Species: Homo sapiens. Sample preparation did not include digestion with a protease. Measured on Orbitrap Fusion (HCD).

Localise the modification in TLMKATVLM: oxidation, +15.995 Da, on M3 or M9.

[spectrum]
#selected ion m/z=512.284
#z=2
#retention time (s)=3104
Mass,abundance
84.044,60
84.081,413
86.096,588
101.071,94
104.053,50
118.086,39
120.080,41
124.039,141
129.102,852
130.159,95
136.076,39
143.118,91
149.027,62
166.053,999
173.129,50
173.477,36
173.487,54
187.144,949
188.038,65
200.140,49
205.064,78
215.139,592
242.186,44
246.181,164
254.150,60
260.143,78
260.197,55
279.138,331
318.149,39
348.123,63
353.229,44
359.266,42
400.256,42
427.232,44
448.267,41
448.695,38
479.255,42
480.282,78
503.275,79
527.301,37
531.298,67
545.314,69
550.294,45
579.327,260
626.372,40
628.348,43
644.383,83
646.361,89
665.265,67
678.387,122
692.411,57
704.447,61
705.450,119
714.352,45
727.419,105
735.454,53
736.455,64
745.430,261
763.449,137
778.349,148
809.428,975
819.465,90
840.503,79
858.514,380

The peptide is TLMKATVLM(ox), with the modification on M9. Ion evidence (y1 at 166.053, y2 at 279.138 and b8 at 858.514) fits M9, not M3.

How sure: confident
Fragment assignments:
| m/z | ion |
|---|---|
| 166.05 | y1 |
| 279.14 | y2 |
| 479.26 | y4 |
| 550.29 | y5 |
| 678.39 | y6 |
| 809.43 | y7 |
| 215.14 | b2 |
| 545.31 | b5 |
| 646.36 | b6 |
| 745.43 | b7 |
| 858.51 | b8 |
| 527.30 | b5-H2O |
| 628.35 | b6-H2O |
| 727.42 | b7-H2O |
| 840.50 | b8-H2O |
| 187.14 | a2 |
| 480.28 | p-CH4SO²⁺ |
| 503.28 | p-H2O²⁺ |
| 200.14 | int(KA) |
| 260.14 | int(MK) |
| 400.26 | int(KATV) |
| 84.08 | imm K-NH3 |
| 86.10 | imm L/I |
| 104.05 | imm M |